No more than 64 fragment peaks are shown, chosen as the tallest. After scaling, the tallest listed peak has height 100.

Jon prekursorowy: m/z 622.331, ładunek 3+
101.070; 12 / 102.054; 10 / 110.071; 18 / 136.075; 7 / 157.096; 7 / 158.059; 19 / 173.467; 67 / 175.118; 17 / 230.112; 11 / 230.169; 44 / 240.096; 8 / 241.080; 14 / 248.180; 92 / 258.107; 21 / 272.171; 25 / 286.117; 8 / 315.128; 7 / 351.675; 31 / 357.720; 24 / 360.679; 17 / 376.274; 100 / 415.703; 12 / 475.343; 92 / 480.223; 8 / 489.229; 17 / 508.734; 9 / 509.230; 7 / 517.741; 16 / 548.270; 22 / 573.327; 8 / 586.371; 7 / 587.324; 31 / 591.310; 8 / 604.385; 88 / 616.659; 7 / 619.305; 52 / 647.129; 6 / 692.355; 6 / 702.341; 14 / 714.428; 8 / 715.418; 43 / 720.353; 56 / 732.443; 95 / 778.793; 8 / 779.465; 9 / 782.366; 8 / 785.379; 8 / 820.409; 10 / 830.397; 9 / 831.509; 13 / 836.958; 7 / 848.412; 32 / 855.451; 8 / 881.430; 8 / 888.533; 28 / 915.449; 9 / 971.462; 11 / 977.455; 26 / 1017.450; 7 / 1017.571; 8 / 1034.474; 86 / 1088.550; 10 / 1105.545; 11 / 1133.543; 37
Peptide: [TMT6plex]-ASC[Carbamidomethyl]ATQEGVQEVK[TMT6plex] (99%)
Modified residues: a TMT 6/10/11-plex tag on the N-terminus, carbamidomethylation on C3 and a TMT 6/10/11-plex tag on K13
Formula: C72[13C]8H135N19[15N]2O27S
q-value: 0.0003
Protein: Nucleolar GTP-binding protein 1 (NOG1, G0S8F1)
Residues: 319-331
Protein's organism: Chaetomium thermophilum
What each peak is: 376.274 y1; 475.343 y2; 604.385 y3; 732.443 y4; 831.509 y5; 888.533 y6; 1017.571 y7; 548.270 b3; 619.305 b4; 720.353 b5; 848.412 b6; 977.455 b7; 1034.474 b8; 1133.543 b9; 586.371 y3-H2O; 714.428 y4-H2O; 715.418 y4-NH3; 357.720 y4-H2O++; 702.341 b5-H2O; 830.397 b6-H2O; 1017.450 b8-NH3; 591.310 a4; 692.355 a5; 1105.545 a9; 616.659 precursor-NH3+++; 157.096 int GV; 230.112 int TQ; 240.096 int QE-H2O; 258.107 int QE; 315.128 int QEG; 101.070 immonium Q; 102.054 immonium E; 230.169 tag ion

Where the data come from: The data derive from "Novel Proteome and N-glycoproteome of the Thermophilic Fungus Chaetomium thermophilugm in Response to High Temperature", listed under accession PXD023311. The sample material stems from Thermochaetoides thermophila. Sample details: strain: CGMCC 3.17990; material: mycelium; medium: CCM medium; time: 3 days growth; temperature: 30, 50 and 55 °C mixed in one TMT set; fraction: 7. The protein sample was treated with trypsin for digestion. Spectra from Q Exactive Plus, fragmentation method HCD.